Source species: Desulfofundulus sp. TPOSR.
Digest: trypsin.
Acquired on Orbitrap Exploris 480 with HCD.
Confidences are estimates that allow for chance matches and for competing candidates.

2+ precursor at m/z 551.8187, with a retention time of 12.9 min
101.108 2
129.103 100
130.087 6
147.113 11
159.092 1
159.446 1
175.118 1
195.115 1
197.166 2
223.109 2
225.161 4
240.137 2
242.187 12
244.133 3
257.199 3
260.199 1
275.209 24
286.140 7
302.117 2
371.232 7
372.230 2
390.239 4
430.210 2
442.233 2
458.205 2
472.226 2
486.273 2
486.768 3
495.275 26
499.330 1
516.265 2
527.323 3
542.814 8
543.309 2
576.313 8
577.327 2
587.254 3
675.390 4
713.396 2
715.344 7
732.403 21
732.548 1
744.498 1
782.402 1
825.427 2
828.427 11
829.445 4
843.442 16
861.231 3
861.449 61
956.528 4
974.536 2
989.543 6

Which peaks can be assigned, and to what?
147.113 -> y1; 275.209 -> y2; 390.239 -> y3; 576.313 -> y4; 675.390 -> y5; 732.403 -> y6; 861.449 -> y7; 989.543 -> y8; 495.275 -> y8²⁺; 242.187 -> b2; 371.232 -> b3; 527.323 -> b5; 713.396 -> b6; 828.427 -> b7; 956.528 -> b8; 129.103 -> y1-H2O; 130.087 -> y1-NH3; 257.199 -> y2-H2O; 372.230 -> y3-H2O; 843.442 -> y7-H2O; 486.273 -> y8-H2O²⁺; 486.768 -> y8-NH3²⁺; 225.161 -> b2-NH3; 542.814 -> p-H2O²⁺; 543.309 -> p-NH3²⁺; 286.140 -> internal EGV; 302.117 -> internal WD; 430.210 -> internal WDK; 458.205 -> internal GVWD; 101.108 -> imm K; 159.092 -> imm W

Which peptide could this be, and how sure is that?
LKEGVWDKK, probability 99%

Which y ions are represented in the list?
y1, y2, y3, y4, y5, y6, y7 and y8.